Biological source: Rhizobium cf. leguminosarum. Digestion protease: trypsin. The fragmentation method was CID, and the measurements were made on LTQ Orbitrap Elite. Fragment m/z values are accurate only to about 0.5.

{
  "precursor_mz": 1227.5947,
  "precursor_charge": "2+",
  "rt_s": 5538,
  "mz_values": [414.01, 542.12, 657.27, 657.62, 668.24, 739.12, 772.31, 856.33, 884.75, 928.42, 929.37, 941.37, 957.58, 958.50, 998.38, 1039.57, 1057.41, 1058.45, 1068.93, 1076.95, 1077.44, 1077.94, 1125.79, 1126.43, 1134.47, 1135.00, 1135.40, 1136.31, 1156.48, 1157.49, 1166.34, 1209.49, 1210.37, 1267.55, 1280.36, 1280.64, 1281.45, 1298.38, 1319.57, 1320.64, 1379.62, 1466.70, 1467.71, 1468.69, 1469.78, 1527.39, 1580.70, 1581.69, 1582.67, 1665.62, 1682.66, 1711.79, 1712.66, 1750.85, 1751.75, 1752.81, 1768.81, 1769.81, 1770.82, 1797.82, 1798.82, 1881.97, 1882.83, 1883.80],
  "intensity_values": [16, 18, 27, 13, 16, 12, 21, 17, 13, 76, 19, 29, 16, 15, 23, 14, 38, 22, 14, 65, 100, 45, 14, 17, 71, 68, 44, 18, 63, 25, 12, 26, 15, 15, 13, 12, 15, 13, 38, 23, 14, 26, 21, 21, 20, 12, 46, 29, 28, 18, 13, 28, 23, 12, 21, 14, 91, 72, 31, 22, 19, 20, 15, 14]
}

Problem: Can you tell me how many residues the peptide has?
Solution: Peptide length = 23 residues.

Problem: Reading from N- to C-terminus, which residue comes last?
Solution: K (lysine).

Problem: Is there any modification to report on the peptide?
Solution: No reportable modification.

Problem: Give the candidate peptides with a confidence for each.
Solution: ADDGTLLGMNFYVEGVDDKLPGK
Estimated probability: 99%

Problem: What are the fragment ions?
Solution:
mz,ion
657.27,y6+
668.24,b7-H2O+
772.31,y7+
856.33,b9-H2O+
884.75,y16++
928.42,y9+
929.37,y9+ M+1
941.37,y17++
998.38,y18++
1039.57,y19-H2O++ or y10-H2O+
1057.41,y10+
1058.45,y10+ M+1
1076.95,y20++
1134.47,y21++
1156.48,y11+
1157.49,y11+ M+1
1281.45,b12-NH3+
1298.38,b12+
1319.57,y12+
1320.64,y12+ M+1
1379.62,b13-H2O+
1466.70,y13+
1467.71,y13+ M+1
1580.70,y14+
1581.69,y14+ M+1
1665.62,b16-NH3+
1682.66,b16+
1711.79,y15+
1712.66,y15+ M+1
1751.75,y16-NH3+
1752.81,y16-NH3+ M+1
1768.81,y16+
1769.81,y16+ M+1
1797.82,b17+
1798.82,b17+ M+1
1881.97,y17+
1882.83,y17+ M+1

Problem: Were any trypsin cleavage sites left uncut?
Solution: Missed cleavages: 1; C-terminal to K19.